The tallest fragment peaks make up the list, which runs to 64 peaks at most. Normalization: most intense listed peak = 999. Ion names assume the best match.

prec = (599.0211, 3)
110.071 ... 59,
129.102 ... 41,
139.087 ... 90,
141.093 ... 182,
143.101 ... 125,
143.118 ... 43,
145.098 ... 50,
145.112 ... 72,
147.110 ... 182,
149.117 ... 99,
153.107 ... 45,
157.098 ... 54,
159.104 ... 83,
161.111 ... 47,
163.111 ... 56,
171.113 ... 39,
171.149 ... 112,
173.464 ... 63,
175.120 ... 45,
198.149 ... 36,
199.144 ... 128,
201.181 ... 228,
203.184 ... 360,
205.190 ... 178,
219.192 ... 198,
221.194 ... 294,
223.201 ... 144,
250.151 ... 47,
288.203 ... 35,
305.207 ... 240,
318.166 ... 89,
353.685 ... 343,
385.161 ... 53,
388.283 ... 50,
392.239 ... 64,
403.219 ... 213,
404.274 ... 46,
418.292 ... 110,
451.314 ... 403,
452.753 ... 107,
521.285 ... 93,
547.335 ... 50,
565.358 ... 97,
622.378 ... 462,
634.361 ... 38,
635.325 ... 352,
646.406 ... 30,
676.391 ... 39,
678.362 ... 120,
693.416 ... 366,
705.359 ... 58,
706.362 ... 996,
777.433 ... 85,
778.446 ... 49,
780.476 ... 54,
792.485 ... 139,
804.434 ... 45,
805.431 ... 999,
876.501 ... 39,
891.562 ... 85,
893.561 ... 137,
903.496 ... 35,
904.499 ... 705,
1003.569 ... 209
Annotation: y1 (451.314); y2 (565.358); y3 (622.378); y4 (693.416); y5 (792.485); b1 (392.239); b2 (521.285); b3 (635.325); b4 (706.362); b5 (805.431); b6 (904.499); b7 (1003.569); y4-NH3 (676.391); a5 (777.433); a6 (876.501); internal AV-CO (143.118); internal AV (171.113); internal VV-CO (171.149); internal VV (199.144)
Proposed peptides: {"[+304.2054]-SENAVVVVAGNK[+304.2054]": "near certain"}
Mods: an iTRAQ 8-plex tag on the N-terminus and an iTRAQ 8-plex tag on K12
Theoretical neutral mass: 1794.0461 Da
Precursor mass error: -2.6 ppm
Matched intensity: 53%
Bonds covered: 11 of 11
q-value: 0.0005
Peptide ends: one end was not made by the enzyme
Stretches of unproven order: none

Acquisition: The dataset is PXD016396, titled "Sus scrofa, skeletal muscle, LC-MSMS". The material is from Sus scrofa domesticus. Experimental condition: run type: fraction series; strain: Duroc x Landrace x Large White crossbred; material: longissimus dorsi skeletal muscle; multiplexed diets: control (1.31% lysine), lysine deficiency (0.83% lysine), lysine rescue, pooled reference; fraction: 12. For digestion, trypsin was used. Instrument and fragmentation method: Orbitrap Fusion, HCD.